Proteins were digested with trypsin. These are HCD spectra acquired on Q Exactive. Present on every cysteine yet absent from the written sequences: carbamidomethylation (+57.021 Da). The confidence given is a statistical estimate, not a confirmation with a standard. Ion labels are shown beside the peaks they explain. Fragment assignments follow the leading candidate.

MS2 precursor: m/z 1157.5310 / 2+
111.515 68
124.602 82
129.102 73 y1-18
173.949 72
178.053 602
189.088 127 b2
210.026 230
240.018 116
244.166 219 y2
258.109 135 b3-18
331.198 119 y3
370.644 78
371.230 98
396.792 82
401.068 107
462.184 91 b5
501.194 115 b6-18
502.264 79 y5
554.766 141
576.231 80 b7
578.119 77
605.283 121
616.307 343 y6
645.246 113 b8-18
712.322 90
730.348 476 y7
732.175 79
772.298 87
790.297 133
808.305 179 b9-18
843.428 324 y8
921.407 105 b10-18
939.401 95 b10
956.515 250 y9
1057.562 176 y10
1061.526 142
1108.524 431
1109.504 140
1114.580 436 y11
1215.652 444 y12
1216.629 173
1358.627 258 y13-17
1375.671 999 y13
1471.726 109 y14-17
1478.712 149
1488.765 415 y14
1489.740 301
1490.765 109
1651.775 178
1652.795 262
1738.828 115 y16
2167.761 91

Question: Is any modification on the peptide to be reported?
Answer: No, there is none to report.

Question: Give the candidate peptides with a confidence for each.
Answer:
1. TSSADGGSYICTGTLLNNGNSPK - near certain

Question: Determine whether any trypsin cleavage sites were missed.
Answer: Zero.

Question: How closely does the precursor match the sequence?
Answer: Compared with the calculated m/z (1157.5344), the error amounts to -3.0 ppm.